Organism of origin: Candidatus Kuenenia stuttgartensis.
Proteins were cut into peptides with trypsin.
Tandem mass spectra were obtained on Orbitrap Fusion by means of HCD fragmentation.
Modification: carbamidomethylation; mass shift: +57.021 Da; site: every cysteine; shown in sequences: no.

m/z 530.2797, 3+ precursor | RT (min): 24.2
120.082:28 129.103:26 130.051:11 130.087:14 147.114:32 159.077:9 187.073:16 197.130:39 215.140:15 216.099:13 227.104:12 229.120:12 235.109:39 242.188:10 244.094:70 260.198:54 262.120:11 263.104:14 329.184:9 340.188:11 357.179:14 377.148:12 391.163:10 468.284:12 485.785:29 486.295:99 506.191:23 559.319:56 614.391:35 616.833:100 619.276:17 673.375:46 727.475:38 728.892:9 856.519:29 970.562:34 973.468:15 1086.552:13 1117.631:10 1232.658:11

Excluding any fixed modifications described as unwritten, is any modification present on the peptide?
No, none.

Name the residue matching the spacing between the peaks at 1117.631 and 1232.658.
For a gap of 115.027, the match is aspartate (D), with residue mass 115.027.

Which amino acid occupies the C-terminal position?
Residue: lysine (K).

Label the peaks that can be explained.
147.114	y1
260.198	y2
486.295	y4
614.391	y5
727.475	y6
856.519	y7
970.562	y8
485.785	y8^2
1117.631	y9
559.319	y9^2
1232.658	y10
616.833	y10^2
673.375	y11^2
244.094	b3
357.179	b4
619.276	b6
129.103	y1-18
130.087	y1-17
242.188	y2-18
468.284	y4-18
728.892	y12-18^2
216.099	a3
329.184	a4
159.077	GE-28 internal
187.073	GE internal
227.104	PE internal
229.120	ID internal
235.109	DF-28 internal
262.120	FN internal
263.104	DF internal
340.188	PEI internal
377.148	DFN internal
391.163	FNE internal
506.191	DFNE internal
120.082	imm(F)

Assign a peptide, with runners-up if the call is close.
GGEIDFNELKPEIK
Conf.: secure, 99%
Also possible: n/a

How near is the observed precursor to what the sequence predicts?
The deviation from the calculated m/z of 530.2788 is +1.8 ppm.

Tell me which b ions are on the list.
b3, b4 and b6.